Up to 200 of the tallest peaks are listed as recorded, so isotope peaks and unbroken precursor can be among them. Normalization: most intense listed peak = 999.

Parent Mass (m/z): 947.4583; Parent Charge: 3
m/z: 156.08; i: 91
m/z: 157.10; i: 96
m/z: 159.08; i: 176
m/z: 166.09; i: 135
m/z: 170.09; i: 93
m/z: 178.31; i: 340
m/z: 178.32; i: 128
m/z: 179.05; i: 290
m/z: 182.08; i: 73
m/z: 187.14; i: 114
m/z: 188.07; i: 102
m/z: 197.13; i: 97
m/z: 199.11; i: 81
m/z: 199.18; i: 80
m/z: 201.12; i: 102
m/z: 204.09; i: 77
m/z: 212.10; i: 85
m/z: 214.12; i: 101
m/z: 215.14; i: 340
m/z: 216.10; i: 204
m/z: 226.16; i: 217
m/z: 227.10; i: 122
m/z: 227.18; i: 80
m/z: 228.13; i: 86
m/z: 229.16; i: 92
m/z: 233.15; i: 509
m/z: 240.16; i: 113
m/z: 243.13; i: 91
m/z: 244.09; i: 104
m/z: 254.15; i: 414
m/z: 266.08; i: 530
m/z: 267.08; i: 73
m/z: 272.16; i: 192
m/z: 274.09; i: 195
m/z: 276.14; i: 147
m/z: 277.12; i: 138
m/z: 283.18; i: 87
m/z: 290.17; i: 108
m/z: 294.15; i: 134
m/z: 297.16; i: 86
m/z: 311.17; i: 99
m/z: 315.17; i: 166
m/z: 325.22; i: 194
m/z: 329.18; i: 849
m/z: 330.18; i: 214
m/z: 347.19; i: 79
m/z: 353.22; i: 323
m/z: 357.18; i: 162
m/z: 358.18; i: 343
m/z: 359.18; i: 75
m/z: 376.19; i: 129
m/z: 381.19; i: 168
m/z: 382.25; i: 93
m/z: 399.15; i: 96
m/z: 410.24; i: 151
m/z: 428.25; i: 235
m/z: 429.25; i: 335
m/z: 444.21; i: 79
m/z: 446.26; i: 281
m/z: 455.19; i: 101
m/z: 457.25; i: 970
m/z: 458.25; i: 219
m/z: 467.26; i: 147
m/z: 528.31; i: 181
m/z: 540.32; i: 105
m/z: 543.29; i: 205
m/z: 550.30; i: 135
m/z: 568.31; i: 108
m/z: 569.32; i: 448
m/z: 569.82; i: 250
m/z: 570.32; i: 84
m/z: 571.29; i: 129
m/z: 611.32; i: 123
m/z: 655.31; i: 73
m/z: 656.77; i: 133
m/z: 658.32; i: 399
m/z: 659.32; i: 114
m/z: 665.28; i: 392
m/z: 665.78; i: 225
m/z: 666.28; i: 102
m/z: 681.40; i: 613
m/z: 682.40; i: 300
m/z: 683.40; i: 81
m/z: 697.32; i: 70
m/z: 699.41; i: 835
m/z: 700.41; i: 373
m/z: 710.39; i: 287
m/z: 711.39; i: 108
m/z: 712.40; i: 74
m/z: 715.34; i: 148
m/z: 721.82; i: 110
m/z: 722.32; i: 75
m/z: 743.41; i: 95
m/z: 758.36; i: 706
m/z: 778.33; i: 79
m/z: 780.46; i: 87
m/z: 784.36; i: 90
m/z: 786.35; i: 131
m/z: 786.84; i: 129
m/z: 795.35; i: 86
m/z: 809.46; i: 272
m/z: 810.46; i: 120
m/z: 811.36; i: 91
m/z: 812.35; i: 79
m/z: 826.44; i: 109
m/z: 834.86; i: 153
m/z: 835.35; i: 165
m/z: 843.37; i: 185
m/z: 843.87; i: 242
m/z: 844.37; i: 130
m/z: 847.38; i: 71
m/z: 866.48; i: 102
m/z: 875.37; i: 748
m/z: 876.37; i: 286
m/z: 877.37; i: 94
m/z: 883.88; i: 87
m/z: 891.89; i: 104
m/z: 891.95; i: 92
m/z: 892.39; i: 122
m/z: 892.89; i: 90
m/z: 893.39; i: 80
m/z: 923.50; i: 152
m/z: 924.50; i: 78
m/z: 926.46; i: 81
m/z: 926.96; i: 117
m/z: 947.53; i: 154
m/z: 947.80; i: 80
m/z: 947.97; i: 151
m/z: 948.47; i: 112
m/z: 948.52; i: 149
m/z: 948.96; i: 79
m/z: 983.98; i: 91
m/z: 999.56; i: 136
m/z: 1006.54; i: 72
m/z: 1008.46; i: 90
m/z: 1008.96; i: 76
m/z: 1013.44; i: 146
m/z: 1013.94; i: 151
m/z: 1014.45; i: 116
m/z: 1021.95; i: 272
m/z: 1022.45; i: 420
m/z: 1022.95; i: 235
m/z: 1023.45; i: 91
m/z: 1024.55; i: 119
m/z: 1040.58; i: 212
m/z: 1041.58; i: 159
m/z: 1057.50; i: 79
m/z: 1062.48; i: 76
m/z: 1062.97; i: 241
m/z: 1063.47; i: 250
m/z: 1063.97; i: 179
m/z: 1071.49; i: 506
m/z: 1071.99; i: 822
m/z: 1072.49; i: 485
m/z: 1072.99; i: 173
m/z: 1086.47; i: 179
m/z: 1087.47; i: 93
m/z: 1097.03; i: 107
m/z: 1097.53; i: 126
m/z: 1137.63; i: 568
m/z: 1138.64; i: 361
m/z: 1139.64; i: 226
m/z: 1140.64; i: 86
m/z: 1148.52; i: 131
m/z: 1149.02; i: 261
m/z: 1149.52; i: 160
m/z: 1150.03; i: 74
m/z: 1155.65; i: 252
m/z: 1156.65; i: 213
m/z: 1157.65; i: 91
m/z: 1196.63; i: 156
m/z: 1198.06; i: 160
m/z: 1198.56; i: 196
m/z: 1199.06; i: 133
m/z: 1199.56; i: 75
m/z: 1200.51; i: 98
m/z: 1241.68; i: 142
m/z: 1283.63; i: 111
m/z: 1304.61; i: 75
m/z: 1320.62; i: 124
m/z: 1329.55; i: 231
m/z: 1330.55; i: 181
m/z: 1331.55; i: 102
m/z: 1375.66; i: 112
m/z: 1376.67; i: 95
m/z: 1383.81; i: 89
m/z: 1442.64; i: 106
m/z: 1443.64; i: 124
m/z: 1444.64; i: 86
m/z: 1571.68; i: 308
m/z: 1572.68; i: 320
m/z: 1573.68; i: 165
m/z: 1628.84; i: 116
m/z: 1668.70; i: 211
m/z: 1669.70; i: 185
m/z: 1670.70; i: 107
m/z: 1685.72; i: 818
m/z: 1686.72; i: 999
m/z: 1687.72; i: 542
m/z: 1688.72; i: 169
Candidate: IRGSEDGC(+57.02)PNNELENPPYVPGVVGGTL (confidence 0.99)
Modified residues: carbamidomethylation on C8
Error: +3.0 ppm
Explained intensity: 69%
Source protein: Lysosomal alpha-glucosidase (GAA, P10253)
Protein positions: 526-552
Species: Homo sapiens
Observed mass: 2839.353 Da
Residues whose order the peaks leave open: I1-E5, P9-N10, P17-Y18, P20-G21, T26-L27
What each peak is:
mz,ion
157.10,internal GV
159.08,internal GT
197.13,internal VP
212.10,internal PN
214.12,internal VGG
215.14,y2-H2O+
216.10,internal GGT
233.15,y2+
243.13,internal EL
244.09,internal NE
254.15,internal VPG
272.16,y3-H2O+
290.17,y3+
315.17,internal VGGT
329.18,y4-H2O+
330.18,y4-H2O+ M+1
347.19,y4+
353.22,internal VPGV
357.18,internal NEL
358.18,b7++
410.24,internal PGVVG
428.25,y5-H2O+
446.26,y5+
455.19,internal PNNE
457.25,internal PPYV
458.25,internal PPYV M+1
467.26,internal PGVVGG
543.29,b5+
611.32,internal PPYVPG
656.77,b12-NH3++
658.32,b6+
659.32,b6+ M+1
665.28,b12++
665.78,b12++ M+1
666.28,b12++ M+2
681.40,y8-H2O+
682.40,y8-H2O+ M+1
683.40,y8-H2O+ M+2
697.32,internal PNNELE
699.41,y8+
700.41,y8+ M+1
715.34,b7+
721.82,b13++
722.32,b13++ M+1
780.46,y9-H2O+
786.35,b14++
786.84,b14++ M+1
834.86,b15-NH3++
835.35,b15-NH3++ M+1
843.37,b15++
843.87,b15++ M+1
844.37,b15++ M+2
847.38,a8+
875.37,b8+
876.37,b8+ M+1
877.37,b8+ M+2
891.89,b16++
892.39,b16++ M+1
892.89,b16++ M+2
893.39,b16++ M+3
1013.44,b18-NH3++
1013.94,b18-NH3++ M+1
1014.45,b18-NH3++ M+2
1021.95,b18++
1022.45,b18++ M+1
1022.95,b18++ M+2
1023.45,b18++ M+3
1040.58,y11-H2O+
1041.58,y11-H2O+ M+1
1062.48,b19-H2O++
1062.97,b19-NH3++
1063.47,b19-NH3++ M+1
1063.97,b19-NH3++ M+2
1071.49,b19++
1071.99,b19++ M+1
1072.49,b19++ M+2
1072.99,b19++ M+3
1086.47,b10+
1087.47,b10+ M+1
1137.63,y12-H2O+
1138.64,y12-H2O+ M+1
1139.64,y12-H2O+ M+2
1140.64,y12-H2O+ M+3
1148.52,b21++
1149.02,b21++ M+1
1149.52,b21++ M+2
1150.03,b21++ M+3
1155.65,y12+
1156.65,y12+ M+1
1157.65,y12+ M+2
1198.06,b22++
1198.56,b22++ M+1
1199.06,b22++ M+2
1199.56,b22++ M+3
1200.51,b11+
1304.61,b25++
1329.55,b12+
1330.55,b12+ M+1
1331.55,b12+ M+2
1442.64,b13+
1443.64,b13+ M+1
1444.64,b13+ M+2
1571.68,b14+
1572.68,b14+ M+1
1573.68,b14+ M+2
1668.70,b15-NH3+
1669.70,b15-NH3+ M+1
1670.70,b15-NH3+ M+2
1685.72,b15+
1686.72,b15+ M+1
1687.72,b15+ M+2
1688.72,b15+ M+3

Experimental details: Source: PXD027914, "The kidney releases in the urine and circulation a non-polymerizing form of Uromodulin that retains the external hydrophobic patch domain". The biological material was derived from Homo sapiens. Conditions of this sample: method: Orbitrap Fusion Lumos, chymotrypsin digest, EThcD. Digested with chymotrypsin. Peptides were fragmented with HCD.